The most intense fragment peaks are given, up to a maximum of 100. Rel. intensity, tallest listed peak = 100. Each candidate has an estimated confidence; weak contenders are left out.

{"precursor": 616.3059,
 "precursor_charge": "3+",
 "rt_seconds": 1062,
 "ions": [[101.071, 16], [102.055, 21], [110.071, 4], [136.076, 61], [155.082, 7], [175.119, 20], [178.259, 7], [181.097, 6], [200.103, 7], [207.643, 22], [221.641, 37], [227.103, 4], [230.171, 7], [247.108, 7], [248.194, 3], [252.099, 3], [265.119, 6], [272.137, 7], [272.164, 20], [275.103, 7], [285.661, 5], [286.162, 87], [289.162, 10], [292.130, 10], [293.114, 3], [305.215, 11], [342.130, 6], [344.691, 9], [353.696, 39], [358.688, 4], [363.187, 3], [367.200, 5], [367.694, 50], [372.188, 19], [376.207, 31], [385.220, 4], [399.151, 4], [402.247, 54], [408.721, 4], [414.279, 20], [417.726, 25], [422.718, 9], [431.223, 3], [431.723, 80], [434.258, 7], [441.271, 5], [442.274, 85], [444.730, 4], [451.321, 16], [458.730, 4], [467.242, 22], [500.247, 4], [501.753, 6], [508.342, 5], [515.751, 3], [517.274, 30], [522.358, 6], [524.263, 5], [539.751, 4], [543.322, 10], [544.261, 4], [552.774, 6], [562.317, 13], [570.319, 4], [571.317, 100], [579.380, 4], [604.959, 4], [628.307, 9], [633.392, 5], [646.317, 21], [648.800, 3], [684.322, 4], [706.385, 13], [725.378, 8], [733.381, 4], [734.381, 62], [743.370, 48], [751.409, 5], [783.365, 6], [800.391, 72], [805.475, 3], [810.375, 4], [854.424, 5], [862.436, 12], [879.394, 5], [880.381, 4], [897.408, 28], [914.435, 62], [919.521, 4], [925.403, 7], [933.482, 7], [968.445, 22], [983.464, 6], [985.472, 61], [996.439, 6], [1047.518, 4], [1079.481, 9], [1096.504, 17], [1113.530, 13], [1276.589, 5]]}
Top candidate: [TMTpro]-HEYQANGPEDLNR
Probability correct: 99%
Runners-up: none
Theoretical neutral mass: 1845.8930 Da
Share of listed intensity explained: 79%
Cleavages seen: 12 of 12
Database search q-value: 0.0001
Taxon: Mus musculus
Stretches of unproven order: none
Fragment assignments:
mz,ion
571.32,b2
286.16,b2 2+
442.27,b1
431.72,b4 2+
800.39,y7
914.44,y8
734.38,b3
136.08,imm. Y
985.47,y9
402.25,y3
367.69,b3 2+
743.37,y6
221.64,b1 2+
517.27,y4
897.41,y8-NH3
968.45,y9-NH3
467.24,b5 2+
646.32,y5
102.06,imm. E
414.28,a1
175.12,y1
372.19,y6 2+
1096.50,y10-NH3
101.07,imm. Q
706.39,a3
1113.53,y10
862.44,b4
305.22,whole tag
292.13,internal YQ
289.16,y2
543.32,a2
422.72,b4-H2O 2+
628.31,y5-H2O
200.10,internal QA
155.08,internal GP
275.10,internal EY-H2O
272.14,y2-NH3
933.48,b5
265.12,internal EY-CO
342.13,internal PED
783.37,y7-NH3
552.77,b7 2+
524.26,b6 2+
1276.59,y11
458.73,b5-NH3 2+
227.10,internal PE
358.69,b3-H2O 2+
385.22,y3-NH3
544.26,b7-NH3 2+
110.07,imm. H
399.15,internal GPED
1047.52,b6
500.25,y4-NH3
293.11,internal EY
363.19,y6-H2O 2+
515.75,b6-NH3 2+

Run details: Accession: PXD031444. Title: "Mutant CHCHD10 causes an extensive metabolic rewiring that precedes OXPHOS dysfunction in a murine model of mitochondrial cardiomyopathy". This sample is of Mus musculus origin. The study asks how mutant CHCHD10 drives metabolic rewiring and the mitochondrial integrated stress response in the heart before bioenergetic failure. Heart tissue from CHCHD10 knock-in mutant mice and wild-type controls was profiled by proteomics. Experimental condition: material: heart. Digestion was done with trypsin. Recorded with HCD fragmentation (instrument: Orbitrap Fusion Lumos).